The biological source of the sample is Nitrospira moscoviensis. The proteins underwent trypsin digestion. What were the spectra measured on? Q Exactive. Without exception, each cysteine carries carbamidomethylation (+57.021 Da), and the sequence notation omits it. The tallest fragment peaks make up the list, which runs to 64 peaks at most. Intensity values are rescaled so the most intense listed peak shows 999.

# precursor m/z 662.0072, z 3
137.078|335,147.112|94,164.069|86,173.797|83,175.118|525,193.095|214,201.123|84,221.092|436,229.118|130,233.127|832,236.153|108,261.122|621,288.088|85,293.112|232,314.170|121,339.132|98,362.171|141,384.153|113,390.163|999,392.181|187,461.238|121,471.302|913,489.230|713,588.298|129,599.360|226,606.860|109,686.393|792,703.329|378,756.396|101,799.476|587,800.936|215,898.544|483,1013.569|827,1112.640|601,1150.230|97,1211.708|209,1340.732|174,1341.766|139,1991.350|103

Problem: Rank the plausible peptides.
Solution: YGYPYEVVDVLSQPAKR 99%

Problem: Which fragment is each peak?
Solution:
| m/z | ion |
|---|---|
| 175.118 | y1 |
| 471.302 | y4 |
| 236.153 | y4²⁺ |
| 599.360 | y5 |
| 686.393 | y6 |
| 799.476 | y7 |
| 898.544 | y8 |
| 1013.569 | y9 |
| 1112.640 | y10 |
| 1211.708 | y11 |
| 800.936 | y14²⁺ |
| 221.092 | b2 |
| 384.153 | b3 |
| 193.095 | a2 |
| 201.123 | int LS |
| 229.118 | int EV |
| 233.127 | int YP-CO |
| 261.122 | int YP |
| 293.112 | int YE |
| 314.170 | int VVD |
| 390.163 | int PYE |
| 392.181 | int YEV |
| 489.230 | int PYEV |
| 588.298 | int PYEVV |
| 703.329 | int PYEVVD |